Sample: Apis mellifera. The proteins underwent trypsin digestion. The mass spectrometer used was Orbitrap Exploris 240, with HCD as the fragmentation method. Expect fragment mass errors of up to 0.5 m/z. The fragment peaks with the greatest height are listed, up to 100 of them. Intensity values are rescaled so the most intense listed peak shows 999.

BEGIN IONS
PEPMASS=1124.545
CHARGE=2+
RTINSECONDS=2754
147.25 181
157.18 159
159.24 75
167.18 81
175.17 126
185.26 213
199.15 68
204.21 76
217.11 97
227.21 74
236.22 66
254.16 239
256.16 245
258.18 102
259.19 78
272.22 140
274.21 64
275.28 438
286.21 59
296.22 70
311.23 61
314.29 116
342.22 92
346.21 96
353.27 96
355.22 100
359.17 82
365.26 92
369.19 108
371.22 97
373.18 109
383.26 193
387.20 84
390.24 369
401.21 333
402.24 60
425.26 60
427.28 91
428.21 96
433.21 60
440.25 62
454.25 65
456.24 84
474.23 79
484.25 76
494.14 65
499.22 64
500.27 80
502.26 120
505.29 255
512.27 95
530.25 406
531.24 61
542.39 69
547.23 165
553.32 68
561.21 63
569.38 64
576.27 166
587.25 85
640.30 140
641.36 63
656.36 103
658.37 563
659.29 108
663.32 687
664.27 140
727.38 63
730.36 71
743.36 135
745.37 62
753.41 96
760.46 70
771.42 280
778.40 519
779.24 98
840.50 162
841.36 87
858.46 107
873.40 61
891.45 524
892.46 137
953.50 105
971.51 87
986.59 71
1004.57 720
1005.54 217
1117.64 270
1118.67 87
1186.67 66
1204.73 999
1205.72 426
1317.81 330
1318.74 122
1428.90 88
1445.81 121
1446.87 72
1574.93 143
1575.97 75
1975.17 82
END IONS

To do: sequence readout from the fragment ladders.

Precursor: m/z 1124.545; charge: 2+; neutral mass: 2247.075 Da.

The y ladder begins at 19.018 (water plus a proton) and is read from the C-terminus:
y1 147.25: +128.23 = K/Q
y ion 275.28: +128.03 = a gap that may be K/Q, or A + G (this step gives no order)
y ion 390.24: +114.96 = D
y ion 505.29: +115.05 = D
y ion 576.27: +70.98 = A
y ion 663.32: +87.05 = S
y ion 778.40: +115.08 = D
y ion 891.45: +113.05 = L/I
y ion 1004.57: +113.12 = L/I
y ion 1117.64: +113.07 = L/I
y ion 1204.73: +87.09 = S
y ion 1317.81: +113.08 = L/I
y ion 1445.81: +128.00 = K/Q
y ion 1574.93: +129.12 = E
From the final y ion to the whole peptide (MH+): 673.15 = a gap that this step does not resolve

Start at 1.007 (a proton) and follow the b series from the N-terminus:
b2 175.17: +174.16 = a gap that may be A + C, or S + S (this step gives no order)
b3 274.21: +99.04 = V
b4 371.22: +97.01 = P

From b 371.22, y 1574.93 and the neutral mass: 302.94 = a gap that may be F + R, or M(+15.99) + R (this step gives no order)

Putting the steps together: [gap 174.16]VP[gap 302.94]E(K/Q)LSLLLDSADD[gap 128.03](K/Q). This is not a full sequence. L stands for leucine or isoleucine, which have the same mass.

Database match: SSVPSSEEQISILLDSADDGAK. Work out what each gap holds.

SS accounts for the 174.16 gap (calc. 174.064).
SSE accounts for the 302.94 gap (calc. 303.107).
GA accounts for the 128.03 gap (calc. 128.059).
Calculated mass 2247.075 Da; observed 2247.075 Da.

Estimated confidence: 0.98
Peak identities: y1 (147.25), y3 (275.28), y4 (390.24), y5 (505.29), y6 (576.27), y7 (663.32), y8 (778.40), y9 (891.45), y10 (1004.57), y11 (1117.64), y12 (1204.73), y13 (1317.81), y14 (1445.81), y15 (1574.93), b2 (175.17), b3 (274.21), b4 (371.22), y3-NH3 (258.18), y4-NH3 (373.18), y8-H2O (760.46), y9-H2O (873.40), y10-H2O (986.59), y12-H2O (1186.67), b2-H2O (157.18), b3-H2O (256.16), b4-H2O (353.27), b5-H2O (440.25), b7-H2O (656.36), y7 13C (664.27), y8 13C (779.24), y9 13C (892.46), y10 13C (1005.54), y11 13C (1118.67), y12 13C (1205.72), y13 13C (1318.74), y14 13C (1446.87), y15 13C (1575.97)